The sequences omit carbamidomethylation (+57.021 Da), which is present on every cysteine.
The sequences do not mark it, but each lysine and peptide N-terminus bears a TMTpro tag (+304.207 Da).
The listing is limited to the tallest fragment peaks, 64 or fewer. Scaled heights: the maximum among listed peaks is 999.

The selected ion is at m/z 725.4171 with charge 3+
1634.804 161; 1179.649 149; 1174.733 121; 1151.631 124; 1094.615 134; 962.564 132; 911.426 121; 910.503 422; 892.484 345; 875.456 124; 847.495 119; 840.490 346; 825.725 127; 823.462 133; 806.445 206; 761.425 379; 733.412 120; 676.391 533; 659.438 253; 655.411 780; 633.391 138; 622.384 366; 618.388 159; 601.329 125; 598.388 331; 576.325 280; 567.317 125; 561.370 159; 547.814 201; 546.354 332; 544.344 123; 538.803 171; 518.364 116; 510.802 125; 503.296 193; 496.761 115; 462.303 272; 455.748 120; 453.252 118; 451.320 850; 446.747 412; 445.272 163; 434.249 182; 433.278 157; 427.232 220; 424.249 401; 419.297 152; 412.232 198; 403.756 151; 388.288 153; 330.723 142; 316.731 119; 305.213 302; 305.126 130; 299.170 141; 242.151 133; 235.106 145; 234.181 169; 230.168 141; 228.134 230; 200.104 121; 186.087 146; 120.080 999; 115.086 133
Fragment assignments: y1+ = 451.320 | y3+ = 622.384 | y5+ = 847.495 | y5++ = 424.249 | b1+ = 433.278 | b2+ = 546.354 | b3+ = 659.438 | y4-NH3+ = 733.412 | y12-NH3++ = 806.445 | b6-H2O+ = 962.564 | a2+ = 518.364 | F immonium = 120.080 | cleaved tag = 305.213
Top hit: QIIFSSLFSPQGNK - 90%
Modifications: only the fixed ones; Theoretical neutral mass: 2173.2392 Da; Backbone bonds with an ion: 6 of 13; Protein: Integrator complex subunit 15 (INTS15, Q96N11); Residues: 92-105; Organism: Homo sapiens; Neutral mass: 2173.229 Da; Residues whose order the peaks leave open: F4-S9, P10-Q11, G12-N13

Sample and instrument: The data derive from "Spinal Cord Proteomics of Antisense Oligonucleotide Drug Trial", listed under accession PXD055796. Sample origin: Homo sapiens. Recorded for this sample: run type: fraction series; material: spinal cord tissue; extract: high-pH reversed-phase peptide fraction; fraction: 54. Digestion was done with trypsin. Instrument: Orbitrap Astral, HCD.